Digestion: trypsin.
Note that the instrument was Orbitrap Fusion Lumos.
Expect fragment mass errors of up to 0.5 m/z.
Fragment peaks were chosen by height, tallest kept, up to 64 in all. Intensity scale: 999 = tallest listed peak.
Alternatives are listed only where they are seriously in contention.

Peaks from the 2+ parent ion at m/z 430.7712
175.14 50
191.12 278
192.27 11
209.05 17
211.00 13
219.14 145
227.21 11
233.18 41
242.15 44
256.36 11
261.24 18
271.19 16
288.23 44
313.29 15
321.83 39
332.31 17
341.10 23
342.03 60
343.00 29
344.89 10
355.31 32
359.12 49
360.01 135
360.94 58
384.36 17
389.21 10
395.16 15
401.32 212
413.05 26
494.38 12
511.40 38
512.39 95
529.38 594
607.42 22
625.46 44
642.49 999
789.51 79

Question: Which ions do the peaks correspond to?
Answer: 175.14: y(1), 191.12: a(2), 219.14: b(2), 288.23: y(2), 321.83: y(5)^2, 401.32: y(3), 511.40: y(4)-H2O, 512.39: y(4)-NH3, 529.38: y(4), 625.46: y(5)-NH3, 642.49: y(5), 789.51: y(6)

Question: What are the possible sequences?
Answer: AFLQLLR (confidence 99%)

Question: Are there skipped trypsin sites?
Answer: Count: 0.

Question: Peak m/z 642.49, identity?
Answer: Ion: y(5). m/z: 642.49. Corresponds to the last 5 residues (LQLLR), charge 1+.